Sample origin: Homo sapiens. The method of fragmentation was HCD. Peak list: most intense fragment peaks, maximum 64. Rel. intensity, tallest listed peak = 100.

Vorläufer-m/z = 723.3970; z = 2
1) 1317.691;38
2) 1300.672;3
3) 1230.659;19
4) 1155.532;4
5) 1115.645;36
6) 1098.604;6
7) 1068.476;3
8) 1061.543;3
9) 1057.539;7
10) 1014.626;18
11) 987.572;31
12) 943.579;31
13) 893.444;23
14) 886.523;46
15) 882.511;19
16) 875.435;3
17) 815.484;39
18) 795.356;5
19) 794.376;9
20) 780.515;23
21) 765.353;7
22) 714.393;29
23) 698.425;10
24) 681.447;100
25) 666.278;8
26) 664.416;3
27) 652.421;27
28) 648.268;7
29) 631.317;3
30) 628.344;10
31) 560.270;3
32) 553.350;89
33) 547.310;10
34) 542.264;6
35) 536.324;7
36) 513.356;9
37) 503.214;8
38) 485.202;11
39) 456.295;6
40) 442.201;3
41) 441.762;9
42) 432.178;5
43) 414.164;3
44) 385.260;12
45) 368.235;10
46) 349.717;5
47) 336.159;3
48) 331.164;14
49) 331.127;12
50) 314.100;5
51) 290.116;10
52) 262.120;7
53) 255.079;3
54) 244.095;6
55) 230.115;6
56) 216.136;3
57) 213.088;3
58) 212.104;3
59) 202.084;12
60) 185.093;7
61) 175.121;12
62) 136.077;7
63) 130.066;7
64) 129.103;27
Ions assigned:
| m/z | ion |
|---|---|
| 175.12 | y1 +R |
| 385.26 | y3 +PL |
| 456.30 | y4 +A |
| 553.35 | y5 +P |
| 652.42 | y6 +V |
| 815.48 | y7 +Y |
| 886.52 | y8 +A |
| 987.57 | y9 +T |
| 1230.66 | y11 +N(deam)Q |
| 1317.69 | y12 +S |
| 216.14 | b2 +KS |
| 331.16 | b3 +N(deam) |
| 560.27 | b5 +QT |
| 631.32 | b6 +A |
| 794.38 | b7 +Y |
| 893.44 | b8 +V |
| 1061.54 | b10 +PA |
| 368.24 | y3-NH3 |
| 536.32 | y5-NH3 |
| 1098.60 | y10-NH3 |
| 1300.67 | y12-NH3 |
| 442.20 | b4-NH3 |
| 542.26 | b5-H2O |
| 875.44 | b8-H2O |
| 714.39 | precursor-H2O++ |
| 212.10 | internal QT-H2O |
| 230.12 | internal QT |
| 244.10 | internal N(deam)Q |
| 331.13 | internal SN(deam)Q |
| 336.16 | internal TAY |
| 432.18 | internal SN(deam)QT |
| 136.08 | Imm-Y |
Peptide: KSN(deam)QTAYVPAPLR
Match confidence: 98%
PTMs: deamidation on N3 | Monoisotopic mass: 1444.7674 Da | Mass error: +8.3 ppm | Observed mass: 1444.779 Da | Order not shown by the fragments: P11-L12